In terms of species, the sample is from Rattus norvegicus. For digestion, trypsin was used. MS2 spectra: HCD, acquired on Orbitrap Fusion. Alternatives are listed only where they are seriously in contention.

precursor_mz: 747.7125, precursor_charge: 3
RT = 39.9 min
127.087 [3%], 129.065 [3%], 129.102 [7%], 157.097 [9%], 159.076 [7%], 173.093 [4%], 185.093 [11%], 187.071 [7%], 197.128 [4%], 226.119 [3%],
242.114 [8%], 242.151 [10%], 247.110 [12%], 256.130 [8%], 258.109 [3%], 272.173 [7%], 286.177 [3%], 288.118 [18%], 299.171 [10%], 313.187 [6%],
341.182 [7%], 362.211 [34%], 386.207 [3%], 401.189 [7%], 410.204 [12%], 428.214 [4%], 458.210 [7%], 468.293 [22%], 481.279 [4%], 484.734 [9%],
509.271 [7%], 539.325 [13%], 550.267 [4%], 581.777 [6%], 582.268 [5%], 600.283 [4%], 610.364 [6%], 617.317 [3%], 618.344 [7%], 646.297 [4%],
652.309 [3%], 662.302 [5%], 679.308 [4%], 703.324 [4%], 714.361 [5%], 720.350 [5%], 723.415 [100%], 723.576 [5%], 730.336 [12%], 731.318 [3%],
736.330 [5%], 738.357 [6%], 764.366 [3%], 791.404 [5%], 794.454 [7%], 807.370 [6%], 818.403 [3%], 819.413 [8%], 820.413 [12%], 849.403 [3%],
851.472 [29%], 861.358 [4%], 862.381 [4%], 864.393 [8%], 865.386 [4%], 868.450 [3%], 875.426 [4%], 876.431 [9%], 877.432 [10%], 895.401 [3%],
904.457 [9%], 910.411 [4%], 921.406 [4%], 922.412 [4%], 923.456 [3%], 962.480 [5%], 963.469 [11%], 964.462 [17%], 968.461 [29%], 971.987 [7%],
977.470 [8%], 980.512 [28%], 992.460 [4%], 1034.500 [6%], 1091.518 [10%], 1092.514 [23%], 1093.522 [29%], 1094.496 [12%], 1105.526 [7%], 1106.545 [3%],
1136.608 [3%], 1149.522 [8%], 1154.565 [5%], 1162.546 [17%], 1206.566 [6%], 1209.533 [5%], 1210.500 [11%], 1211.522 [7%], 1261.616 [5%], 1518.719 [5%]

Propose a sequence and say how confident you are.
#1 GAIGPP(+15.99)GPQGEQGVEGAP(+15.99)AAPVPR (0.85)

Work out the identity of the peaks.
272.17 (y2); 468.29 (y4); 539.33 (y5); 610.36 (y6); 723.42 (y7); 362.21 (y7 2+); 794.45 (y8); 851.47 (y9); 980.51 (y10); 1136.61 (y12); 923.46 (y19 2+); 971.99 (y20 2+); 129.07 (b2); 242.15 (b3); 299.17 (b4); 509.27 (b6); 791.40 (b9); 977.47 (b11); 1105.53 (b12); 1162.55 (b13); 1261.62 (b14); 1518.72 (b17); 963.47 (y20-NH3 2+); 481.28 (a6); 242.11 (int. GAP(+15.99)); 256.13 (int. AP(+15.99)A); 258.11 (int. EGA)

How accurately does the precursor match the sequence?
Calculated m/z: 747.7135; error: -1.3 ppm.